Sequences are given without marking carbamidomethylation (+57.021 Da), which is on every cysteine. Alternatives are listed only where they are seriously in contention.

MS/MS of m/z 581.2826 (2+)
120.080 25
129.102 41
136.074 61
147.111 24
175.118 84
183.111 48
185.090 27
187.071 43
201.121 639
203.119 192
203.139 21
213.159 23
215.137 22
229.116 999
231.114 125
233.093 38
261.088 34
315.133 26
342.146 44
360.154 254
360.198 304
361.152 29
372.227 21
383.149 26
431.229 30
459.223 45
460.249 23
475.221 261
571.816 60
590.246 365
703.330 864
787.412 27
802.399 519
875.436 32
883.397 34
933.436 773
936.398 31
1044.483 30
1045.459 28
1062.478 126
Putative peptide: VEMVLDDGQR, firm
Elemental formula: C47H80N14O18S
Intensity explained: 90%
Bonds covered: 8 of 9
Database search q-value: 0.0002
Order not shown by the fragments: G8-Q9
Marked peaks:
120.080 25 n/a
129.102 41 n/a
136.074 61 n/a
147.111 24 n/a
175.118 84 y1
183.111 48 n/a
185.090 27 n/a
187.071 43 n/a
201.121 639 a2
203.119 192 int. MV-CO
203.139 21 n/a
213.159 23 int. VL
215.137 22 n/a
229.116 999 b2
231.114 125 int. MV
233.093 38 int. EM-CO
261.088 34 int. EM
315.133 26 n/a
342.146 44 b3-H2O
360.154 254 b3
360.198 304 y3
361.152 29 n/a
372.227 21 n/a
383.149 26 n/a
431.229 30 a4
459.223 45 b4
460.249 23 n/a
475.221 261 y4
571.816 60 n/a
590.246 365 y5
703.330 864 y6
787.412 27 n/a
802.399 519 y7
875.436 32 n/a
883.397 34 n/a
933.436 773 y8
936.398 31 n/a
1044.483 30 n/a
1045.459 28 y9-NH3
1062.478 126 y9

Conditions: The proteins underwent trypsin digestion. Instrument: Orbitrap Exploris 480; fragmentation: HCD.